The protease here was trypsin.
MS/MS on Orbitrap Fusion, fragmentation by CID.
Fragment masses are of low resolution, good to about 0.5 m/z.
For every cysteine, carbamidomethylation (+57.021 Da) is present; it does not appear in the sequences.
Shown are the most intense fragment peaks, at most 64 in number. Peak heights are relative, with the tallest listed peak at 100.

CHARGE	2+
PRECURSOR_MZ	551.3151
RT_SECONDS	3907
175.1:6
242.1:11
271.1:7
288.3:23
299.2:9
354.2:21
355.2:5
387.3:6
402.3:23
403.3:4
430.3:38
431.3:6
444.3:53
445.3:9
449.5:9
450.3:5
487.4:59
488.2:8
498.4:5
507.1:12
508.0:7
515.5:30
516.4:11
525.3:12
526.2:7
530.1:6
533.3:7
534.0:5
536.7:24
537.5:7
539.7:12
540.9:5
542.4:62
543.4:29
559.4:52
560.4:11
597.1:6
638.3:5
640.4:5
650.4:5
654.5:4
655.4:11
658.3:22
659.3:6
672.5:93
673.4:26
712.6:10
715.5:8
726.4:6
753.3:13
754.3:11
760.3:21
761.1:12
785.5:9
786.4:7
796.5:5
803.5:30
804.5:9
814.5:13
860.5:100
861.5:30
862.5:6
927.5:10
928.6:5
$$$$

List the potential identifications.
AGIGMLDGVLR
Match probability: 0.99
Could also be: n/a

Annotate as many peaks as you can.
[(175.1, "y_1"), (288.3, "y_2"), (387.3, "y_3"), (444.3, "y_4"), (559.4, "y_5"), (672.5, "y_6"), (803.5, "y_7"), (860.5, "y_8"), (487.4, "y_9++"), (242.1, "b_3"), (299.2, "b_4"), (430.3, "b_5"), (658.3, "b_7"), (715.5, "b_8"), (814.5, "b_9"), (927.5, "b_10"), (654.5, "y_6-H2O"), (655.4, "y_6-NH3"), (785.5, "y_7-H2O"), (525.3, "b_6-H2O"), (640.4, "b_7-H2O"), (796.5, "b_9-H2O"), (402.3, "y_7++ or a_5"), (542.4, "parent-H2O++"), (431.3, "b_5 13C"), (445.3, "y_4 13C"), (560.4, "y_5 13C"), (659.3, "b_7 13C"), (673.4, "y_6 13C"), (804.5, "y_7 13C"), (861.5, "y_8 13C"), (928.6, "b_10 13C")]

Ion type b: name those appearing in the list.
b3, b4, b5, b7, b8, b9 and b10.

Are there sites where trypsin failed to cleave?
Missed cleavages: none.